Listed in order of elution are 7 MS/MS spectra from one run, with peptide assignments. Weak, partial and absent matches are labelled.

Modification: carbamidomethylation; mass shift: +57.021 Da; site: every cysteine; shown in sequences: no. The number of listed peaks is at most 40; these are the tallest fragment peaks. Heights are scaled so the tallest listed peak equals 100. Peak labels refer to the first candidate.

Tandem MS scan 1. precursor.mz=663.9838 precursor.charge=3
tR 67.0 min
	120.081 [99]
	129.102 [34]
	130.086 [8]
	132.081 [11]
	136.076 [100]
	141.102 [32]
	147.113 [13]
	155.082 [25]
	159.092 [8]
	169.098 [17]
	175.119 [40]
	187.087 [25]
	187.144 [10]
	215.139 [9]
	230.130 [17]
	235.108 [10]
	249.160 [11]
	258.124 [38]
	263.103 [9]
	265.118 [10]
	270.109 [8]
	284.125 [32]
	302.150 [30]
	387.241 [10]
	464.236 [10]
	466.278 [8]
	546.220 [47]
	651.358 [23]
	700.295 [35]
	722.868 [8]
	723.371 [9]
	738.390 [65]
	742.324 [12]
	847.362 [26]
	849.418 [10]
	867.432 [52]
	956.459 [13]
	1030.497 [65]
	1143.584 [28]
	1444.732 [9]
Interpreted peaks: {"y(1)": 175.119, "y(3)": 466.278, "y(5)": 651.358, "y(6)": 738.390, "y(7)": 867.432, "y(8)": 1030.497, "y(9)": 1143.584, "y(12)": 1444.732, "y(12)^2": 722.868, "b(2)": 169.098, "b(3)": 284.125, "b(5)": 546.220, "b(7)": 700.295, "b(8)": 847.362, "y(7)-H2O": 849.418, "a(2)": 141.102, "internal-PG": 155.082, "internal-DF-CO": 235.108, "internal-DF": 263.103, "internal-DPG": 270.109, "internal-PGF": 302.150, "immonium F": 120.081, "immonium Y": 136.076, "y(12)^2 13C": 723.371}
Leading candidate: PADFDPGFLYESGQYKR (confident, 99%)
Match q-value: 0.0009; Measured neutral mass: 1988.930 Da; Order taken from the database: P1-A2, F4-D5, P6-G7, G13-Q14, Y15-K16

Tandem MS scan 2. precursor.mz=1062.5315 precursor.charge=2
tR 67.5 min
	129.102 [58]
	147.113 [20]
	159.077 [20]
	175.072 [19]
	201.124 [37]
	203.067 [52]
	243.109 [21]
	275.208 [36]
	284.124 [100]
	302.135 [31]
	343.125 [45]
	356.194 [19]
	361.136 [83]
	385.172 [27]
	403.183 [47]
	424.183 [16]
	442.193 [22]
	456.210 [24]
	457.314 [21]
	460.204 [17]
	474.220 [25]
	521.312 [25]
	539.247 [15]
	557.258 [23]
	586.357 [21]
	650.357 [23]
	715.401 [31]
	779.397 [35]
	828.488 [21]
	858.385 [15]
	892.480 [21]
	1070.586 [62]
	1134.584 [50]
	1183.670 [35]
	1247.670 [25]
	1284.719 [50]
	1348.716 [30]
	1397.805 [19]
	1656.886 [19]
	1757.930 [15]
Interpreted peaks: {"y(1)": 147.113, "y(2)": 275.208, "y(4)": 521.312, "y(5)": 650.357, "y(6)": 779.397, "y(7)": 892.480, "y(9)": 1134.584, "y(10)": 1247.670, "y(11)": 1348.716, "b(2)": 203.067, "b(3)": 302.135, "b(4)": 403.183, "b(5)": 460.204, "y(1)-H2O": 129.102, "y(4)-CH4SO": 457.314, "y(5)-CH4SO": 586.357, "y(6)-CH4SO": 715.401, "y(7)-CH4SO": 828.488, "y(9)-CH4SO": 1070.586, "y(10)-CH4SO": 1183.670, "y(11)-CH4SO": 1284.719, "y(12)-CH4SO": 1397.805, "y(15)-CH4SO": 1656.886, "y(16)-CH4SO": 1757.930, "b(3)-H2O": 284.124, "b(4)-H2O": 385.172, "b(5)-H2O": 442.193, "b(9)-H2O": 858.385, "a(2)": 175.072, "internal-TG": 159.077, "internal-VT": 201.124, "internal-NQ": 243.109, "internal-INQ": 356.194, "internal-TGSD": 361.136}
Leading candidate: DSVTGSDLTINQIEEM[Oxidation]VKK selected as M+1 (confident, 99%)
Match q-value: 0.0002; Measured neutral mass: 2123.048 Da (M+1 peak); Order taken from the database: D1-S2, S6-L8, N11-Q12, M16-V17

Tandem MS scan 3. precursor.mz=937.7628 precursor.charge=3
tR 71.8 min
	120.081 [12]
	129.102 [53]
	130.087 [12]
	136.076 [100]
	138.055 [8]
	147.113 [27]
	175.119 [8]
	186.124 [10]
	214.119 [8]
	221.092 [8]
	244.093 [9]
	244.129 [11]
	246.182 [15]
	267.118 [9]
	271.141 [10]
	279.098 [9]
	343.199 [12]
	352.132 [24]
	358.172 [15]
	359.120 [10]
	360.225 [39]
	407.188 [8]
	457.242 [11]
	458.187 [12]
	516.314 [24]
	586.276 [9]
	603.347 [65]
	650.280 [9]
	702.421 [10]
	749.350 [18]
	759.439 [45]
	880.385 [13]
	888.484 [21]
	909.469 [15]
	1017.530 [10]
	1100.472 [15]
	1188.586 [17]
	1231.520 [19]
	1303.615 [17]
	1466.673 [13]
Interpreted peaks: {"y(1)": 147.113, "y(2)": 246.182, "y(3)": 360.225, "y(5)": 516.314, "y(6)": 603.347, "y(7)": 702.421, "y(8)": 759.439, "y(9)": 888.484, "y(10)": 1017.530, "y(12)": 1188.586, "y(13)": 1303.615, "y(14)": 1466.673, "b(3)": 407.188, "b(6)": 650.280, "b(7)": 749.350, "b(8)": 880.385, "b(10)": 1100.472, "b(11)": 1231.520, "y(1)-H2O": 129.102, "y(1)-NH3": 130.087, "y(3)-NH3": 343.199, "y(12)-NH3^2": 586.276, "internal-VN-CO": 186.124, "internal-VN": 214.119, "internal-YG": 221.092, "internal-NE": 244.093, "internal-KD": 244.129, "internal-GVN": 271.141, "internal-YD": 279.098, "internal-MYG": 352.132, "internal-SGVN": 358.172, "internal-DDAG": 359.120, "immonium Y": 136.076}
Leading candidate: YKDDAGVMYGMIYDGNEEGVSGVNVK selected as M+1 (confident, 99%)
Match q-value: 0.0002; Measured neutral mass: 2810.267 Da (M+1 peak); Order taken from the database: Y1-D3, D4-G6, Y9-G10, G15-N16, G22-V23

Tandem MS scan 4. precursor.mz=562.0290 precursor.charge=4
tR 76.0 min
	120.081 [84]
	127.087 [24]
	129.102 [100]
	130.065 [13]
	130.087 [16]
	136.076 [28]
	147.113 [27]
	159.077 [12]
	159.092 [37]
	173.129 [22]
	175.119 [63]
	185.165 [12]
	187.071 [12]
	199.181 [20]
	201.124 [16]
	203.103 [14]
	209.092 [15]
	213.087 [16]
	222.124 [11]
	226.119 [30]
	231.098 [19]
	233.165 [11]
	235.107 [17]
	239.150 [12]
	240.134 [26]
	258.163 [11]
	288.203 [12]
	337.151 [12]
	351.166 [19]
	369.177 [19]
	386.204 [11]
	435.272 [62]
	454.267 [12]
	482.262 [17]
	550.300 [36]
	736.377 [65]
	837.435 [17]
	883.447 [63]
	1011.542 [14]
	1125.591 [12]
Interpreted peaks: {"y(1)": 175.119, "y(2)": 288.203, "y(3)": 435.272, "y(4)": 550.300, "y(5)": 736.377, "y(6)": 883.447, "y(7)": 1011.542, "y(8)": 1125.591, "b(3)": 386.204, "b(2)-H2O": 239.150, "b(2)-NH3": 240.134, "b(2)-H2O^2": 120.081, "b(3)-NH3": 369.177, "b(4)-NH3": 482.262, "internal-ET-CO": 203.103, "internal-ET-H2O": 213.087, "internal-ET": 231.098, "immonium W": 159.092}
Leading candidate: QKEIMEETENKFWDFLR selected as M+2 (confident, 99%)
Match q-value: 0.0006; Measured neutral mass: 2244.087 Da (M+2 peak); Order taken from the database: Q1-E3, I4-E9

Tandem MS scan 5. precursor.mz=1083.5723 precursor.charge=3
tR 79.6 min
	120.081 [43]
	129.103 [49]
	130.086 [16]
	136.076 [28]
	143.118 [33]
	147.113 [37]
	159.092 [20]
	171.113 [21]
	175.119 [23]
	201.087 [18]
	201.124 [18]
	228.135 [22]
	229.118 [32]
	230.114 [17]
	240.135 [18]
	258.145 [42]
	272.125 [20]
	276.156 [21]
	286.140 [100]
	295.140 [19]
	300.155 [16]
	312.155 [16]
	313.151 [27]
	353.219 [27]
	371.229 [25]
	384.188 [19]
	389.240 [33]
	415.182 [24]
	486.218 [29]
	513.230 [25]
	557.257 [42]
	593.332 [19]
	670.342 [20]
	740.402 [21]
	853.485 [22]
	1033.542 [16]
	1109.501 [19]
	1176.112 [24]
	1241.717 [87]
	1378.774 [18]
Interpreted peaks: {"y(1)": 147.113, "y(2)": 276.156, "y(3)": 389.240, "y(11)": 1241.717, "y(12)": 1378.774, "b(2)": 229.118, "b(3)": 286.140, "b(7)": 670.342, "y(1)-H2O": 129.103, "y(1)-NH3": 130.086, "y(3)-H2O": 371.229, "a(2)": 201.124, "a(3)": 258.145, "internal-GI-CO": 143.118, "internal-GI": 171.113, "internal-EA": 201.087, "internal-LN": 228.135, "internal-EAA": 272.125, "internal-PSQ-H2O": 295.140, "internal-GIE": 300.155, "internal-PSQ": 313.151, "internal-PSQA": 384.188, "internal-DGIE": 415.182, "internal-PSQAE": 513.230, "internal-PPLGVE": 593.332, "immonium F": 120.081, "immonium W": 159.092}
Leading candidate: IDGIEAALNPSQAEWSSVHPPLGVEFILEK selected as M+2 (likely, 80%); IDGIEAALNPSQ[Deamidated]AEWSSVHPPLGVEFILEK selected as M+1 (unlikely, 5%)
Measured neutral mass: 3247.695 Da (M+2 peak)

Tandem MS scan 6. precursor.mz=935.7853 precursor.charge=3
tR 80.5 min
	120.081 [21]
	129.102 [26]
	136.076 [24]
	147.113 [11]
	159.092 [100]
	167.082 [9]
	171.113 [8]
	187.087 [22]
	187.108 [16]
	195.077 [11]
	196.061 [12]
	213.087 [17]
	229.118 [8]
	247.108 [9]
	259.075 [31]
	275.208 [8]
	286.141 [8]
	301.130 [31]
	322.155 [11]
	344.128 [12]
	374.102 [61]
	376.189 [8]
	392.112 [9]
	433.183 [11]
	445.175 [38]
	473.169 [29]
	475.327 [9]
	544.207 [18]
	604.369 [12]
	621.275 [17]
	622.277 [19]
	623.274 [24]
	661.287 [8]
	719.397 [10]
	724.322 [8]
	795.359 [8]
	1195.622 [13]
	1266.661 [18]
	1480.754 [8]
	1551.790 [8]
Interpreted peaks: {"y(1)": 147.113, "y(2)": 275.208, "y(4)": 475.327, "y(5)": 604.369, "y(6)": 719.397, "y(10)": 1195.622, "y(11)": 1266.661, "y(13)": 1480.754, "y(14)": 1551.790, "b(3)": 392.112, "b(6)": 661.287, "y(1)-H2O": 129.102, "b(2)-CH4SO": 213.087, "b(2)-H2O": 259.075, "b(3)-H2O": 374.102, "b(4)-H2O": 473.169, "b(5)-H2O": 544.207, "internal-VA": 171.113, "internal-ID": 229.118, "internal-DVA": 286.141, "immonium F": 120.081, "immonium Y": 136.076, "immonium W": 159.092}
Leading candidate: EM[Oxidation]DVAVWYTAAADVASFEIDESLKK selected as M+1 (probable, 90%)
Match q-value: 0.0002; Measured neutral mass: 2804.334 Da (M+1 peak); Order taken from the database: E1-D3, V4-V6, W7-A11, D13-V14, S16-I19, S22-L23

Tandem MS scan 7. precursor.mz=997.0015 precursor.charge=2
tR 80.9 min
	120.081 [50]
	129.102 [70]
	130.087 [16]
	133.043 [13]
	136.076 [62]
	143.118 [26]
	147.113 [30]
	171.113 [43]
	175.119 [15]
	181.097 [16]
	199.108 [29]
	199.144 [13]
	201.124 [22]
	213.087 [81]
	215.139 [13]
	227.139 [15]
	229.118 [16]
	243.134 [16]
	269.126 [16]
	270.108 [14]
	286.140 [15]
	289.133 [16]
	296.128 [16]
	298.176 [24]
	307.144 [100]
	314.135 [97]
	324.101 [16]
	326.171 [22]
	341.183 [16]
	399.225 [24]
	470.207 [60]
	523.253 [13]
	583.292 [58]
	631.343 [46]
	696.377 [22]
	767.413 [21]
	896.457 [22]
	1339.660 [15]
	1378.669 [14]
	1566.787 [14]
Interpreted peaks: {"y(1)": 147.113, "y(2)": 307.144, "y(3)": 470.207, "y(4)": 583.292, "y(5)": 696.377, "y(6)": 767.413, "y(7)": 896.457, "y(11)": 1339.660, "y(14)": 1566.787, "b(2)": 199.108, "b(3)": 314.135, "y(1)-H2O": 129.102, "y(1)-NH3": 130.087, "y(2)-H2O": 289.133, "b(2)-H2O": 181.097, "b(3)-H2O": 296.128, "b(6)-H2O": 523.253, "a(2)": 171.113, "a(3)": 286.140, "internal-DL-CO": 201.124, "internal-PD": 213.087, "internal-TI": 215.139, "internal-DL": 229.118, "internal-IE": 243.134, "internal-YC": 324.101, "internal-PDL": 326.171, "immonium C(cam)": 133.043, "immonium Y": 136.076}
Leading candidate: TPDLGGINN[Deamidated]TIEAILYCK (possible, 50%); TPDLGGIN[Deamidated]NTIEAILYCK (possible, 50%)
Measured neutral mass: 1991.988 Da

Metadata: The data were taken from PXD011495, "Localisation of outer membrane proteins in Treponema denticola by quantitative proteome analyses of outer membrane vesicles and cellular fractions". Organism: Treponema denticola ATCC 35405. SDS-PAGE for 6 min, in-gel trypsin digestion, Orbitrap (Q Exactive) LC-MS/MS, label-free quantification with MaxQuant. Proteolysis was carried out with trypsin. Note that the data were acquired on Q Exactive with HCD fragmentation.